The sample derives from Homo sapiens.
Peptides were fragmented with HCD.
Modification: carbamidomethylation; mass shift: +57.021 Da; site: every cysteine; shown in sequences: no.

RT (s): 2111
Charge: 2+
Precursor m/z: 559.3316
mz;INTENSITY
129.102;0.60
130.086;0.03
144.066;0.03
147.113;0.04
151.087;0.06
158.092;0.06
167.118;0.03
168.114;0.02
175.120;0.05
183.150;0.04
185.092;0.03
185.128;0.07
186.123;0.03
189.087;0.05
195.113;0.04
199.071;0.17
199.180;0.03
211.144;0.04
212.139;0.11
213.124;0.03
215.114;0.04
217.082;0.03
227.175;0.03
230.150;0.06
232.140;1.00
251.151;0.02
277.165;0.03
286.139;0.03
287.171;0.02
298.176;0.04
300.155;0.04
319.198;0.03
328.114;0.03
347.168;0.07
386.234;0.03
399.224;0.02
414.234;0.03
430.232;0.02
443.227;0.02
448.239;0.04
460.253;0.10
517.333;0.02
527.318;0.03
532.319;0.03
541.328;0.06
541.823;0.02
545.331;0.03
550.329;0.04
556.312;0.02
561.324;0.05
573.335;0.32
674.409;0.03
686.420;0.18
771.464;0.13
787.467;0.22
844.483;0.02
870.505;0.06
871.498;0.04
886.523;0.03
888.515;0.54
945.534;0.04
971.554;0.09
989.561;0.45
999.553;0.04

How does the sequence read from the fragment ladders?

Precursor m/z 559.3316 at 2+ works out to 1116.649 Da neutral mass.

y series, C-terminal residue first, counted from water plus a proton (19.018):
y1 175.120: +156.102 = R
y2 232.140: +57.020 = G
y3 347.168: +115.028 = D
y4 460.253: +113.085 = L/I
y5 573.335: +113.082 = L/I
y6 686.420: +113.085 = L/I
y7 787.467: +101.047 = T
y8 888.515: +101.048 = T
y9 989.561: +101.046 = T
Remaining mass between the last y ion and MH+: 128.09 = K

The b series is read from the N-terminus and starts from a proton (1.007):
b2 230.150: +229.143 = a gap that could be K + T
b 545.331: +315.181 = an open gap
b 886.523: +341.192 = an open gap
Interval from the last b ion to the full peptide (MH+ less H2O): 213.12 = a gap that could be G + R, or N + V

We match the spectrum to KTTTILLDGR, calculated mass 1116.650 Da. The mass differences alone cannot distinguish L from I.

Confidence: 99%
What each peak is: 158.092 y1-NH3; 175.120 y1; 199.180 internal IL-CO; 212.139 b2-H2O; 213.124 b2-NH3; 215.114 y2-NH3; 227.175 internal IL; 230.150 b2; 232.140 y2; 286.139 internal LDG; 287.171 y5^2+; 347.168 y3; 399.224 internal LLDG; 414.234 b4-H2O; 443.227 y4-NH3; 460.253 y4; 517.333 a5; 527.318 b5-H2O; 545.331 b5; 550.329 prec-H2O^2+; 556.312 y5-NH3; 573.335 y5; 686.420 y6; 787.467 y7; 870.505 y8-H2O; 886.523 b8; 888.515 y8; 971.554 y9-H2O; 989.561 y9